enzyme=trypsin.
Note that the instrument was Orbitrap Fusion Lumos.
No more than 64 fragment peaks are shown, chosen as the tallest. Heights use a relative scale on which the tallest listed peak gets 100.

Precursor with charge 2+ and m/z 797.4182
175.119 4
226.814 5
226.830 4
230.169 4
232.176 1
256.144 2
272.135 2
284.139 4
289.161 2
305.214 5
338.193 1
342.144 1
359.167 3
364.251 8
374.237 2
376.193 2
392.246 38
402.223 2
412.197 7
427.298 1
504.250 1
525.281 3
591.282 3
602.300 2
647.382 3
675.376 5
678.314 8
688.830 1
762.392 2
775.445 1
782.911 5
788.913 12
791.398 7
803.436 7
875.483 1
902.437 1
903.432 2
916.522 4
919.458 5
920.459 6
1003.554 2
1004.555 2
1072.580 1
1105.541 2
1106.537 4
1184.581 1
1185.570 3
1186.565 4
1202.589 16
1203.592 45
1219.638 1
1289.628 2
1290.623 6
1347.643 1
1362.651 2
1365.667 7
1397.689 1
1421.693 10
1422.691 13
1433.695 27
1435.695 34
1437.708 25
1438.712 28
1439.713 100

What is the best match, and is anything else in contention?
(+304.21)-SPWQLSSQSNR
Estimated confidence: secure, 99%

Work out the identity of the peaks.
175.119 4 y(1)
226.814 5 n/a
226.830 4 n/a
230.169 4 n/a
232.176 1 n/a
256.144 2 n/a
272.135 2 y(2)-NH3
284.139 4 n/a
289.161 2 y(2)
305.214 5 whole tag
338.193 1 n/a
342.144 1 n/a
359.167 3 y(3)-NH3
364.251 8 a(1)
374.237 2 n/a
376.193 2 y(3)
392.246 38 b(1)
402.223 2 n/a
412.197 7 int. PWQ
427.298 1 n/a
504.250 1 y(4)
525.281 3 int. PWQL
591.282 3 y(5)
602.300 2 n/a
647.382 3 a(3)
675.376 5 b(3)
678.314 8 y(6)
688.830 1 n/a
762.392 2 n/a
775.445 1 a(4)
782.911 5 n/a
788.913 12 precursor-NH3^2
791.398 7 y(7)
803.436 7 b(4)
875.483 1 n/a
902.437 1 y(8)-NH3
903.432 2 n/a
916.522 4 b(5)
919.458 5 y(8)
920.459 6 y(8) M+1
1003.554 2 b(6)
1004.555 2 b(6) M+1
1072.580 1 b(7)-H2O
1105.541 2 y(9)
1106.537 4 n/a
1184.581 1 y(10)-H2O
1185.570 3 y(10)-NH3
1186.565 4 y(10)-NH3 M+1
1202.589 16 y(10)
1203.592 45 n/a
1219.638 1 n/a
1289.628 2 n/a
1290.623 6 n/a
1347.643 1 n/a
1362.651 2 n/a
1365.667 7 n/a
1397.689 1 n/a
1421.693 10 n/a
1422.691 13 n/a
1433.695 27 n/a
1435.695 34 n/a
1437.708 25 n/a
1438.712 28 n/a
1439.713 100 n/a

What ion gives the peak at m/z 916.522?
That's b(5) at m/z 916.522, in other words the first 5 residues (SPWQL), charge 1+.

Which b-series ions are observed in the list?
b1, b3, b4, b5 and b6.

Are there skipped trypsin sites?
Missed cleavages: none.

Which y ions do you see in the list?
y1, y2, y3, y4, y5, y6, y7, y8, y9 and y10.